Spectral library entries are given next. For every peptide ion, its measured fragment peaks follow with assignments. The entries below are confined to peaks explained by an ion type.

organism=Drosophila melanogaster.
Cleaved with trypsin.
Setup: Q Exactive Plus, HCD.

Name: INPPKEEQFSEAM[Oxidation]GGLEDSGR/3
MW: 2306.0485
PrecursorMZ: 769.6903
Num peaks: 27
175.119 186 y1
200.139 126 a2
211.107 143 b2-NH3
228.134 500 b2
232.139 67 y2
319.173 251 y3
434.198 165 y4
469.206 94 y9²⁺
504.724 112 y10²⁺
563.240 214 y5
650.315 77 b11²⁺
676.325 175 y6
685.832 94 b12²⁺
693.981 355 y19³⁺
709.352 70 int. PPKEEQ
733.339 229 y7
873.404 175 y9-CH4SO
919.449 691 b8-NH3
936.472 100 b8
937.403 424 y9
944.440 114 y10-CH4SO
991.940 107 y18²⁺
1008.455 390 y10
1031.956 117 y19-NH3²⁺
1040.468 999 y19²⁺
1137.481 86 y11
1224.504 86 y12
Probability: 0.99

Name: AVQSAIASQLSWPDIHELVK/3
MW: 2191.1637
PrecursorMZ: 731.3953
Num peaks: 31
159.092 267 imm. W
171.113 366 b2
254.150 71 int. SAI-H2O
269.125 86 int. QSA-H2O
272.161 72 int. SAI
287.135 105 int. QSA
299.171 130 b3
311.172 62 int. SQL-H2O
329.182 90 int. SQL
343.198 75 int. SAIA
359.265 61 y3
368.193 61 b4-H2O
400.218 91 int. QSAI
429.246 290 a5
439.229 65 b5-H2O
457.241 72 b5
475.769 190 y8²⁺
568.807 104 y9²⁺
592.274 77 int. PDIHE
625.370 103 y5
738.451 97 y6
776.413 100 y13²⁺
811.930 125 y14²⁺
868.465 98 y15²⁺
938.502 64 y17-H2O²⁺
950.531 999 y8
1003.028 56 y18-NH3²⁺
1136.610 265 y9
1223.642 365 y10
1336.722 173 y11
1551.815 97 y13
Probability: 0.99